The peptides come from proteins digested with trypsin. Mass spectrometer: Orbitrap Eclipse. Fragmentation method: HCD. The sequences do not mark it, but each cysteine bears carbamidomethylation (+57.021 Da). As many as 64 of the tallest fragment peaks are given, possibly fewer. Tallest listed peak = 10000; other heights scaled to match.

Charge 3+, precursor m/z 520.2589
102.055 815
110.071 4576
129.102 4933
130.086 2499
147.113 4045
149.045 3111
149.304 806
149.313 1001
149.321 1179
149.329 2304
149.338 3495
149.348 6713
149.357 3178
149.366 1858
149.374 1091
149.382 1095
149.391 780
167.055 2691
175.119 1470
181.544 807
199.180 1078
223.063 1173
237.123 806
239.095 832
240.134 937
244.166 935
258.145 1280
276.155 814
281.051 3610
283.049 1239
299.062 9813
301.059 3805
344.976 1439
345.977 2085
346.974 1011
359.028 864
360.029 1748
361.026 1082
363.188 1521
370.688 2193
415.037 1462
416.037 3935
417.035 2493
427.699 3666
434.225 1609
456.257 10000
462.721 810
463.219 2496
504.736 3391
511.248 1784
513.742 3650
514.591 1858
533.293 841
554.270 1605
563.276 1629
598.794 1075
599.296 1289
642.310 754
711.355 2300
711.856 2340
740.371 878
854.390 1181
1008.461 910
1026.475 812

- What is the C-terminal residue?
  Lysine, written K.

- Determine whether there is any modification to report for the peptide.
  No modification to report.

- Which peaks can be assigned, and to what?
  y1 = 147.113; y2 = 276.155; y3 = 363.188; y4 = 434.225; y5 = 533.293; y14(2+) = 711.355; b8 = 854.390; b8(2+) = 427.699; b9(2+) = 463.219; b10 = 1026.475; b10(2+) = 513.742; b11(2+) = 563.276; b12(2+) = 598.794; b13(2+) = 642.310; y1-H2O = 129.102; y1-NH3 = 130.086; y2-H2O = 258.145; b10-H2O = 1008.461; b10-H2O(2+) = 504.736; b11-H2O(2+) = 554.270; imm(E) = 102.055; imm(H) = 110.071; b12(2+) iso1 = 599.296; y14(2+) iso1 = 711.856

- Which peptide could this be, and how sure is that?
  HYRGPAGDATVASEK (99%)

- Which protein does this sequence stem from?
  Neutral amino acid transporter B(0) (SLC1A5, Q15758, Homo sapiens), residues 523 to 537.

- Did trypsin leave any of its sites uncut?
  Yes, 1: after R3.

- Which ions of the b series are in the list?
  b8, b9, b10, b11, b12 and b13.